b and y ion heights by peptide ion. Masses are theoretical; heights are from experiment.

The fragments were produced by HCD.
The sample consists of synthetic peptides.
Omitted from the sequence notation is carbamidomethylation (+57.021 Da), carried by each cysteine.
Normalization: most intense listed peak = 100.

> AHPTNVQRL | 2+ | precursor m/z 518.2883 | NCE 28
209.10 (I=69.6) (b2),
288.20 (I=0.4) (y2),
306.16 (I=0.4) (b3),
407.20 (I=0.3) (b4),
414.24 (I=11.2) (y7²⁺),
416.26 (I=0.6) (y3),
452.74 (I=0.4) (b8²⁺),
482.77 (I=4.6) (y8²⁺),
515.33 (I=0.7) (y4),
521.25 (I=0.2) (b5),
620.32 (I=0.2) (b6),
629.37 (I=2.2) (y5),
730.42 (I=3.0) (y6),
748.37 (I=0.1) (b7),
827.47 (I=100.0) (y7)

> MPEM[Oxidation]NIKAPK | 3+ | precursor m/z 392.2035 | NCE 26
147.11 (I=4.9) (y1),
222.15 (I=0.3) (y4²⁺),
244.17 (I=25.2) (y2),
315.20 (I=10.8) (y3),
409.23 (I=4.3) (y7²⁺),
443.30 (I=6.4) (y4),
466.22 (I=1.1) (b8²⁺),
473.75 (I=9.8) (y8²⁺),
522.28 (I=100.0) (y9²⁺),
556.38 (I=1.4) (y5),
619.22 (I=0.6) (b5),
670.42 (I=4.3) (y6),
817.46 (I=7.4) (y7),
946.50 (I=4.2) (y8)

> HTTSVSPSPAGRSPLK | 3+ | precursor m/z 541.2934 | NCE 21
147.11 (I=13.3) (y1),
239.11 (I=48.5) (b2),
307.15 (I=2.3) (b6²⁺),
340.16 (I=2.0) (b3),
355.68 (I=7.3) (b7²⁺),
357.25 (I=1.7) (y3),
399.19 (I=11.5) (b8²⁺),
413.25 (I=66.4) (y8²⁺),
447.72 (I=2.3) (b9²⁺),
483.24 (I=2.0) (b10²⁺),
505.29 (I=36.4) (y10²⁺),
526.26 (I=11.4) (b5),
548.81 (I=17.9) (y11²⁺),
589.80 (I=2.2) (b12²⁺),
613.29 (I=23.4) (b6),
633.32 (I=2.9) (b13²⁺),
641.86 (I=11.7) (y13²⁺),
657.40 (I=6.0) (y6),
692.38 (I=100.0) (y14²⁺),
728.44 (I=5.5) (y7),
738.38 (I=31.1) (b15²⁺),
742.91 (I=62.0) (y15²⁺),
797.38 (I=20.8) (b8),
825.49 (I=28.4) (y8),
912.53 (I=4.6) (y9),
1009.58 (I=3.5) (y10)

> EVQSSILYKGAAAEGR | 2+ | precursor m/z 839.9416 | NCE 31
175.12 (I=6.4) (y1),
229.12 (I=8.9) (b2),
232.14 (I=25.8) (y2),
357.18 (I=17.4) (b3),
361.18 (I=6.9) (y3),
432.22 (I=8.7) (y4),
444.21 (I=7.1) (b4),
461.74 (I=1.8) (y9²⁺),
503.26 (I=14.4) (y5),
518.28 (I=2.4) (y10²⁺),
531.24 (I=8.6) (b5),
574.29 (I=7.6) (y6),
574.82 (I=6.6) (y11²⁺),
618.34 (I=9.4) (y12²⁺),
631.32 (I=76.6) (y7),
644.33 (I=8.8) (b6),
661.86 (I=24.2) (y13²⁺),
725.89 (I=52.6) (y14²⁺),
757.41 (I=14.3) (b7),
759.41 (I=57.1) (y8),
775.42 (I=12.3) (y15²⁺),
920.47 (I=5.8) (b8),
922.47 (I=86.4) (y9),
1035.56 (I=100.0) (y10),
1105.59 (I=2.6) (b10),
1148.64 (I=33.7) (y11),
1235.67 (I=23.4) (y12),
1322.71 (I=39.8) (y13),
1450.76 (I=12.1) (y14)

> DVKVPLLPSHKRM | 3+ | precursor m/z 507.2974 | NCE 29
150.06 (I=4.7) (y1),
215.10 (I=5.5) (b2),
270.16 (I=1.9) (b5²⁺),
286.16 (I=5.0) (y4²⁺),
306.16 (I=1.3) (y2),
326.71 (I=0.8) (b6²⁺),
329.68 (I=2.1) (y5²⁺),
343.20 (I=4.6) (b3),
378.20 (I=49.6) (y6²⁺),
434.25 (I=4.5) (y3),
434.74 (I=9.9) (y7²⁺),
442.27 (I=21.4) (b4),
491.29 (I=3.5) (y8²⁺),
539.32 (I=3.7) (b5),
539.81 (I=100.0) (y9²⁺),
571.31 (I=4.5) (y4),
589.35 (I=31.8) (y10²⁺),
652.40 (I=24.2) (b6),
653.39 (I=30.2) (y11²⁺),
658.35 (I=6.7) (y5),
755.40 (I=60.3) (y6),
765.49 (I=9.7) (b7),
868.48 (I=4.9) (y7),
981.57 (I=1.8) (y8),
1078.62 (I=3.4) (y9)

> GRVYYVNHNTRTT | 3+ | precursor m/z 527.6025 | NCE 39
120.07 (I=11.0) (y1),
214.13 (I=17.8) (b2),
221.11 (I=5.2) (y2),
313.20 (I=12.4) (b3),
320.17 (I=3.0) (b5²⁺),
365.19 (I=26.7) (y6²⁺),
377.21 (I=11.9) (y3),
422.21 (I=3.6) (y7²⁺),
471.74 (I=1.5) (y8²⁺),
476.26 (I=69.5) (b4),
478.26 (I=43.6) (y4),
495.25 (I=9.8) (b8²⁺),
552.27 (I=3.3) (b9²⁺),
553.27 (I=2.6) (y9²⁺),
592.30 (I=88.7) (y5),
602.80 (I=2.0) (b10²⁺),
634.80 (I=1.7) (y10²⁺),
639.32 (I=100.0) (b5),
729.36 (I=36.4) (y6),
731.37 (I=2.7) (b12²⁺),
738.39 (I=28.2) (b6),
843.41 (I=25.3) (y7),
852.44 (I=53.9) (b7),
942.48 (I=2.7) (y8),
989.50 (I=1.3) (b8),
1105.54 (I=1.1) (y9),
1204.59 (I=1.3) (b10)

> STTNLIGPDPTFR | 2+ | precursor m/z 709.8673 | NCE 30
175.12 (I=9.9) (y1),
189.09 (I=8.3) (b2),
404.18 (I=10.1) (b4),
517.26 (I=29.9) (b5),
520.29 (I=65.2) (y4),
630.35 (I=6.6) (b6),
635.31 (I=3.9) (y5),
687.37 (I=4.1) (b7),
732.37 (I=25.6) (y6),
789.39 (I=100.0) (y7),
902.47 (I=51.6) (y8),
1015.56 (I=8.1) (y9),
1129.60 (I=3.8) (y10)

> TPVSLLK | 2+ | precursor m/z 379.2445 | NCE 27
147.11 (I=100.0) (y1),
260.20 (I=72.4) (y2),
298.18 (I=19.7) (b3),
373.28 (I=11.9) (y3),
385.21 (I=47.9) (b4),
460.31 (I=61.4) (y4),
498.29 (I=35.1) (b5)

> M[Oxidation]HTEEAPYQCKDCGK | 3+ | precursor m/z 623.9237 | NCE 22
147.11 (I=1.6) (y1),
204.13 (I=2.1) (y2),
285.10 (I=42.9) (b2),
358.14 (I=1.7) (b6²⁺),
364.16 (I=23.3) (y3),
386.15 (I=8.3) (b3),
406.67 (I=7.7) (b7²⁺),
448.19 (I=5.5) (y7²⁺),
479.19 (I=3.1) (y4),
515.19 (I=5.4) (b4),
552.23 (I=2.6) (b9²⁺),
578.25 (I=26.9) (y9²⁺),
607.29 (I=2.1) (y5),
613.77 (I=26.6) (y10²⁺),
644.23 (I=11.9) (b5),
678.29 (I=12.5) (y11²⁺),
715.27 (I=21.2) (b6),
742.81 (I=23.9) (y12²⁺),
753.80 (I=37.8) (b12²⁺),
767.32 (I=14.0) (y6),
793.33 (I=100.0) (y13²⁺),
861.86 (I=8.5) (y14²⁺),
895.38 (I=7.0) (y7),
975.39 (I=5.3) (b8)

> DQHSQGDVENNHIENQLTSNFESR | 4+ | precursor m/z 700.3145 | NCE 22
175.12 (I=2.0) (y1),
244.09 (I=1.8) (b2),
262.15 (I=11.1) (y2),
269.63 (I=2.8) (y4²⁺),
298.62 (I=0.3) (b5²⁺),
326.66 (I=3.9) (y5²⁺),
370.17 (I=10.9) (y6²⁺),
381.15 (I=3.4) (b3),
384.65 (I=3.8) (b7²⁺),
391.19 (I=19.7) (y3),
420.70 (I=29.0) (y7²⁺),
434.18 (I=6.8) (b8²⁺),
468.18 (I=0.6) (b4),
477.24 (I=6.4) (y8²⁺),
498.70 (I=6.5) (b9²⁺),
535.23 (I=2.3) (b14³⁺),
538.26 (I=24.5) (y4),
541.27 (I=1.6) (y9²⁺),
555.73 (I=1.4) (b10²⁺),
573.24 (I=26.6) (b15³⁺),
596.24 (I=1.8) (b5),
598.29 (I=0.7) (y10²⁺),
612.75 (I=0.4) (b11²⁺),
615.93 (I=62.6) (b16³⁺),
644.63 (I=2.3) (y16³⁺),
652.30 (I=29.7) (y5),
653.62 (I=17.4) (b17³⁺),
662.81 (I=1.8) (y11²⁺),
687.31 (I=64.2) (b18³⁺),
716.32 (I=0.5) (b19³⁺),
737.82 (I=7.1) (b13²⁺),
739.34 (I=66.5) (y6),
754.33 (I=0.6) (b20³⁺),
768.29 (I=5.5) (b7),
802.34 (I=20.3) (b14²⁺),
803.35 (I=10.9) (b21³⁺),
840.38 (I=100.0) (y7),
846.37 (I=1.0) (b22³⁺),
852.39 (I=0.9) (y22³⁺),
859.36 (I=21.6) (b15²⁺),
867.36 (I=2.5) (b8),
901.92 (I=0.8) (y15²⁺),
923.39 (I=98.9) (b16²⁺),
953.47 (I=10.6) (y8),
966.45 (I=2.4) (y16²⁺),
979.93 (I=24.3) (b17²⁺),
996.40 (I=1.1) (b9),
1030.46 (I=4.1) (b18²⁺),
1073.97 (I=1.0) (b19²⁺),
1130.99 (I=1.8) (b20²⁺),
1361.55 (I=0.4) (b12)